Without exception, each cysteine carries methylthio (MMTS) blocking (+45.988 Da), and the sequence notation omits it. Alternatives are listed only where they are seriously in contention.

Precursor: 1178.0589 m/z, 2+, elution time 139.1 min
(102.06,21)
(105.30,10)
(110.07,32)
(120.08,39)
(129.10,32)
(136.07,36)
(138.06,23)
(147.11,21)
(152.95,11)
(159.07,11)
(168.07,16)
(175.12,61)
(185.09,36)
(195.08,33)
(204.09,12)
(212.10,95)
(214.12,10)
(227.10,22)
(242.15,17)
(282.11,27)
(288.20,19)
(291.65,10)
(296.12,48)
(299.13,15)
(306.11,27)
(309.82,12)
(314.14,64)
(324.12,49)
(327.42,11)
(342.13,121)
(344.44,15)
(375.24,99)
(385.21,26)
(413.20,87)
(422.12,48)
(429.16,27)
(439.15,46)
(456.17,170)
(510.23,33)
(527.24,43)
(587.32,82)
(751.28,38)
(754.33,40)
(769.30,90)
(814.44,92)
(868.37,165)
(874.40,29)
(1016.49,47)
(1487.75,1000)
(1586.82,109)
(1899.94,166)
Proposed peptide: NPEDPSEVPGGFLSDLNPDSLR - high, 90%
Formula: C101H155N27O38
Calculated monoisotopic mass: 2354.1026 Da
Mass error: +0.3 ppm
Measured neutral mass: 2354.103 Da
Order not shown by the fragments: N1-P2, E3-D4, P5-E7, P9-D15, L16-N17, P18-D19
Labelled peaks: 102.06 (Imm-E), 120.08 (Imm-F), 175.12 (y1), 185.09 (internal PS), 195.08 (b2-NH3), 212.10 (b2), 227.10 (internal PE), 288.20 (y2), 296.12 (internal PSE-H2O), 314.14 (internal PSE), 324.12 (b3-NH3), 342.13 (internal PED), 375.24 (y3), 413.20 (internal PSEV), 429.16 (internal EDPS), 439.15 (b4-NH3), 456.17 (b4), 587.32 (y5), 751.28 (b7-H2O), 769.30 (b7), 814.44 (y7), 868.37 (b8), 1487.75 (y14), 1586.82 (y15), 1899.94 (y18)

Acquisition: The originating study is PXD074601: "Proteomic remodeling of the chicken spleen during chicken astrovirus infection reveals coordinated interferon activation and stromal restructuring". The sample comes from Gallus gallus. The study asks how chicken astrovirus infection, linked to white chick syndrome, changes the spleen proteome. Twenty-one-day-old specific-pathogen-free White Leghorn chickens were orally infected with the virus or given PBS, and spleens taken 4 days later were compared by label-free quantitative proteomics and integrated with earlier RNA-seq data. Experimental condition: strain: specific-pathogen-free White Leghorn; material: spleen; time: 4 days post-infection. Digested with trypsin. Instrument | Q Exactive.